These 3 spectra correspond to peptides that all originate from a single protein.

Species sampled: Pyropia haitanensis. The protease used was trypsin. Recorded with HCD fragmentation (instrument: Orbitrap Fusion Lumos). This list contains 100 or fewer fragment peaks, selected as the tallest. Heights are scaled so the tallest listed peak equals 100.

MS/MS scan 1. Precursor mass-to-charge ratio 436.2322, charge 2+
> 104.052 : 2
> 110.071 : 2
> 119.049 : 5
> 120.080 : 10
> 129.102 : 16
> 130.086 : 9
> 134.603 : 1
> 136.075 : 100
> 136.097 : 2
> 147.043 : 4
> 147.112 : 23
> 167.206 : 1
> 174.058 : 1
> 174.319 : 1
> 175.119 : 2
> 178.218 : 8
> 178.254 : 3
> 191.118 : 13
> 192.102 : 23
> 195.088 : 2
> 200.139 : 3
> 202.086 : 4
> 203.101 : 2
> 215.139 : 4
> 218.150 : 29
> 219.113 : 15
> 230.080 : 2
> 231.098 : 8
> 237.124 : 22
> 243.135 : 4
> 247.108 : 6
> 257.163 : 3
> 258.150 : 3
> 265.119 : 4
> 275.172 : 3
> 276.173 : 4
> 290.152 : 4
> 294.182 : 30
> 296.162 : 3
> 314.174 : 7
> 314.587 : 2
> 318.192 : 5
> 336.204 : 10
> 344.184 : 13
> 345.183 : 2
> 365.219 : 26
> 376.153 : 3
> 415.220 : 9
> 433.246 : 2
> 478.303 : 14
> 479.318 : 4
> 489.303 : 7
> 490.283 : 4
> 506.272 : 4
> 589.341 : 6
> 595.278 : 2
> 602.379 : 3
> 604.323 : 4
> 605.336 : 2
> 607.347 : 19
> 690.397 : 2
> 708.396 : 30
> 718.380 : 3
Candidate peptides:
  YTELAFK	0.99
Matched peaks: 147.112 is y(1) | 294.182 is y(2) | 365.219 is y(3) | 478.303 is y(4) | 607.347 is y(5) | 708.396 is y(6) | 265.119 is b(2) | 129.102 is y(1)-H2O | 130.086 is y(1)-NH3 | 276.173 is y(2)-H2O | 589.341 is y(5)-H2O | 247.108 is b(2)-H2O | 376.153 is b(3)-H2O | 237.124 is a(2) | 191.118 is internal-AF-CO | 203.101 is internal-TE-CO | 215.139 is internal-EL-CO | 219.113 is internal-AF | 231.098 is internal-TE | 243.135 is internal-EL | 296.162 is internal-ELA-H2O | 314.174 is internal-ELA | 344.184 is internal-TEL | 415.220 is internal-TELA | 120.080 is imm F | 136.075 is imm Y

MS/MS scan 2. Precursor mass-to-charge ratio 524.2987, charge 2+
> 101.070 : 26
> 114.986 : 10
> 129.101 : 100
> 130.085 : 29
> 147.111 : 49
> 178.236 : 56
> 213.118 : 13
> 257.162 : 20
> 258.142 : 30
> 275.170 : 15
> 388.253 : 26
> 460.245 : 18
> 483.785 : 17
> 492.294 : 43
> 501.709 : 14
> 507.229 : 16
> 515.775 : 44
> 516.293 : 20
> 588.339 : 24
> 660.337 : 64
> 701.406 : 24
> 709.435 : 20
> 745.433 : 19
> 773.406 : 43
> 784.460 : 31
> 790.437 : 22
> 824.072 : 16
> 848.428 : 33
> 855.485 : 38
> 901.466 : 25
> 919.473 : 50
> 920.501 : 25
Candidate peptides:
  KAM(+15.99)LAELQK	0.99
Matched peaks: 147.111 is y(1) | 275.170 is y(2) | 388.253 is y(3) | 588.339 is y(5) | 701.406 is y(6) | 919.473 is y(8) | 460.245 is y(8)^2+ | 660.337 is b(6) | 773.406 is b(7) | 901.466 is b(8) | 129.101 is y(1)-H2O | 130.085 is y(1)-NH3 | 258.142 is y(2)-NH3 | 855.485 is y(8)-CH4SO | 492.294 is prec-CH4SO^2+ | 515.775 is prec-NH3^2+ | 101.070 is imm Q

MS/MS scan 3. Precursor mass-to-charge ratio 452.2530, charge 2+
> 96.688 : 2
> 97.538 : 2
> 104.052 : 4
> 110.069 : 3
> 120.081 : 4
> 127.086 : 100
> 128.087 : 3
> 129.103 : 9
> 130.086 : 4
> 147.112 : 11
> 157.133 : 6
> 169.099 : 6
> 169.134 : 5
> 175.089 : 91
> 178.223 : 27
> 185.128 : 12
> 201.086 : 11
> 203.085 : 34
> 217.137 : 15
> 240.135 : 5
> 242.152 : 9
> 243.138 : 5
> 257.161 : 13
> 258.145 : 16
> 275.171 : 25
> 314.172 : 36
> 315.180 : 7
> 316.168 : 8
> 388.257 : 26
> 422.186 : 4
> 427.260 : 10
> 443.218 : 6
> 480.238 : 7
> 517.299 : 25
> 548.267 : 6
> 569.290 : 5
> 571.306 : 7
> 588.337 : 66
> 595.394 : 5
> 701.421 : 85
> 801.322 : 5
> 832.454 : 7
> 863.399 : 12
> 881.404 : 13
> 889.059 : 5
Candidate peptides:
  AMLAELQK	0.99
Matched peaks: 147.112 is y(1) | 275.171 is y(2) | 388.257 is y(3) | 517.299 is y(4) | 588.337 is y(5) | 701.421 is y(6) | 832.454 is y(7) | 203.085 is b(2) | 316.168 is b(3) | 129.103 is y(1)-H2O | 130.086 is y(1)-NH3 | 257.161 is y(2)-H2O | 258.145 is y(2)-NH3 | 571.306 is y(5)-NH3 | 175.089 is a(2) | 157.133 is internal-LA-CO | 185.128 is internal-LA | 201.086 is internal-AE | 314.172 is internal-LAE | 104.052 is imm M

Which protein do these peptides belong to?
Uncharacterized protein (I4F81_000129, A0ACC3BIB0, Pyropia yezoensis).

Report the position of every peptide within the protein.
YTELAFK (202-208), KAMLAELQK (406-414), AMLAELQK (407-414).

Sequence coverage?
Together they cover 16 out of 423 residues (4%).